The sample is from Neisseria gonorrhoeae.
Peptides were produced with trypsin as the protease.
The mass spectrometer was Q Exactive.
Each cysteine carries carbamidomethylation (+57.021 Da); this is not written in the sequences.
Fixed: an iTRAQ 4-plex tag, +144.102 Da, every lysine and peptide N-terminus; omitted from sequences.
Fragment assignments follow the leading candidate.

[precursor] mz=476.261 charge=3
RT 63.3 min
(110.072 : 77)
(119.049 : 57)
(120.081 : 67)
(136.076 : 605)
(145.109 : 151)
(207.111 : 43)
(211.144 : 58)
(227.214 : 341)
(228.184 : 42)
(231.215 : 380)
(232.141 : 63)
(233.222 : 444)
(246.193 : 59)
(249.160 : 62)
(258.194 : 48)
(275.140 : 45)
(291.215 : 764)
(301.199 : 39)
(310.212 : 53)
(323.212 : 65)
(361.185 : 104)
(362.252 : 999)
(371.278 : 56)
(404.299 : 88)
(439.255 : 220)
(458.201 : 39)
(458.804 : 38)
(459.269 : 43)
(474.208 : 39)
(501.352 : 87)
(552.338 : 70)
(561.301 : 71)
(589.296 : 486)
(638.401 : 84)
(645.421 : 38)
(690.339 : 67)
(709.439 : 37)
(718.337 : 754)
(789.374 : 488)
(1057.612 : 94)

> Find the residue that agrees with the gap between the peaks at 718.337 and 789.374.
The gap amounts to 71.037; the matching residue is alanine (A) at residue mass 71.037.

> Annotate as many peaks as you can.
- y1 +K, 291.22
- y2 +A, 362.25
- y4 +YL, 638.40
- y5 +A, 709.44
- b1 +S, 232.14
- b2 +E, 361.19
- b4 +DL, 589.30
- b5 +E, 718.34
- b6 +A, 789.37
- b3-H2O, 458.20
- a4, 561.30
- a5, 690.34
- Imm-Y, 136.08
- tag ion, 145.11

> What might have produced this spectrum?
SEDLEAYLAK (confidence 99%)

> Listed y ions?
y1, y2, y4 and y5.

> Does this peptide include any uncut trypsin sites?
No missed sites.

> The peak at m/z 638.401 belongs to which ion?
At m/z 638.401 the ion is y4, which denotes the last 4 residues (YLAK), charge 1+.